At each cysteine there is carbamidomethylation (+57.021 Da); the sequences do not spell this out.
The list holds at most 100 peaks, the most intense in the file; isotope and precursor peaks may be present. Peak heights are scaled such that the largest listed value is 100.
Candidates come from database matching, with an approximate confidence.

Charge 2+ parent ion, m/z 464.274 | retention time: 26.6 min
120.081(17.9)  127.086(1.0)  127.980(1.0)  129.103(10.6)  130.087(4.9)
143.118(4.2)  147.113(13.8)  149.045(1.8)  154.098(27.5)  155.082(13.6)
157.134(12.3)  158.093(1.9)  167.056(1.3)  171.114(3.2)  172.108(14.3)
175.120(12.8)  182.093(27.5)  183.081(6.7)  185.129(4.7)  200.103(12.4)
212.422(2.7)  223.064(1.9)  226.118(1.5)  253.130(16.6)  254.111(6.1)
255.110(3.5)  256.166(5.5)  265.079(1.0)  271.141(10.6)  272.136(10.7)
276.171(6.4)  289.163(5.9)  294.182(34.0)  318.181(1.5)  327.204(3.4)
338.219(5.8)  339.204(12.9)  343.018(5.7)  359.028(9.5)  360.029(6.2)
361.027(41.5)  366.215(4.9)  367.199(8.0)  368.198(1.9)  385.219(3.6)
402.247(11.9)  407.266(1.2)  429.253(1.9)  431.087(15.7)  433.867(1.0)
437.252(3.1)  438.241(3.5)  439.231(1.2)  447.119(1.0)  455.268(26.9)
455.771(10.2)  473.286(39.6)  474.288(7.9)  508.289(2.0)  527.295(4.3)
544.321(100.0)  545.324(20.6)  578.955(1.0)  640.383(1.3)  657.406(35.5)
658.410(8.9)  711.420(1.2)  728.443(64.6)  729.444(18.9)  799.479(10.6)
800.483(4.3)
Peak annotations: y1 +R (175.120), y2 +N (289.163), y3 +I (402.247), y4 +A (473.286), y5 +A (544.321), y6 +I (657.406), y7 +A (728.443), y8 +A (799.479), b2 +QA (200.103), b3 +A (271.141), b5 +IA (455.268), y1-17 (158.093), y2-17 (272.136), y3-17 (385.219), y5-17 (527.295), y6-17 (640.383), y7-17 (711.420), b2-18 (182.093), b3-18 (253.130), b3-17 (254.111), b4-18 (366.215), b4-17 (367.199), b5-18 (437.252), b5-17 (438.241), b6-18 (508.289), a2 (172.108), AI-28 internal (157.134), AI internal (185.129), AAI internal (256.166), AAIA internal (327.204), y4 iso1 (474.288), y5 iso1 (545.324), y6 iso1 (658.410), y7 iso1 (729.444), y8 iso1 (800.483)
Candidates: {"QAAIAAINR": "confident"}
Mods: none
Formula: C39H70N14O12
Calculated monoisotopic mass: 926.5298 Da
Explained intensity: 66%
Cleavages seen: 8 of 8
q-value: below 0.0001
Source protein: Aminotransferase (aspC, Q57C18)
Species: Brucella abortus
Precursor neutral mass: 926.533 Da
Order taken from the database: none

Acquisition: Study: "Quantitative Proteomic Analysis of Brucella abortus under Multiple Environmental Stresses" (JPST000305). Organism(s): Brucella abortus. Conditions of this sample: strain: 104-M; material: cells. The protease used was trypsin. MS used: Q Exactive.